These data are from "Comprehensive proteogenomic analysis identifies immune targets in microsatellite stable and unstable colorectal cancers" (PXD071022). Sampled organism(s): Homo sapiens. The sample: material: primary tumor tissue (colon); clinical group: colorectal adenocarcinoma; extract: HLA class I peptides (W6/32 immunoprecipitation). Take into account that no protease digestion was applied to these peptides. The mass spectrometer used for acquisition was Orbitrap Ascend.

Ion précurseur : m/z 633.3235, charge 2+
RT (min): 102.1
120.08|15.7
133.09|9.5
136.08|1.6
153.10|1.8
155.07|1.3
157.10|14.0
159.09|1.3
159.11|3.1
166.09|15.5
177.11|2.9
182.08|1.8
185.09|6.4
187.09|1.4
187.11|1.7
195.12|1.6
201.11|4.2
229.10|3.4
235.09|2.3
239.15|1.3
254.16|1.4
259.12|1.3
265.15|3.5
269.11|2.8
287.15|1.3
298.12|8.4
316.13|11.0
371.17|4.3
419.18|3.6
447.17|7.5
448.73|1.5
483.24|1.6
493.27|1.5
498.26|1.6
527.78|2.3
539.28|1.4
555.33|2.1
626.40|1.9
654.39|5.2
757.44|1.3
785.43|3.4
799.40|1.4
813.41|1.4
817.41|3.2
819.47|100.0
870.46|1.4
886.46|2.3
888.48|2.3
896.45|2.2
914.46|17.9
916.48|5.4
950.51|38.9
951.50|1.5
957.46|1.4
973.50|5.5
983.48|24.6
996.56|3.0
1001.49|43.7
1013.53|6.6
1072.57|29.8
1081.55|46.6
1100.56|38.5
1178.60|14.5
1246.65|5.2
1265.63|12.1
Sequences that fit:
1) SPMMPRITSVF - 99%
Elemental formula: C56H92N14O15S2; Calculated mass: 1264.6308 Da; Intensity explained: 83%; Taxon: Homo sapiens; Measured neutral mass: 1264.632 Da; Residues the ladder does not order: S1-P2, P5-I7
Peak annotations: 819.47 y7; 1081.55 y9; 1001.49 b9; 950.51 y8; 1100.56 b10; 1072.57 a10; 983.48 b9-H2O; 914.46 b8; 120.08 Imm-F; 166.09 y1; 157.10 a2; 1265.63 parent; 316.13 b3; 298.12 b3-H2O; 447.17 b4; 185.09 b2; 973.50 a9; 654.39 int PRITSV; 201.11 int PM-CO; 419.18 a4; 265.15 y2; 229.10 int PM; 159.11 int SV-CO; 886.46 a8; 896.45 b8-H2O; 555.33 int PRITS; 187.11 int SV; 448.73 b8-H2O(2+); 254.16 int PR; 813.41 b7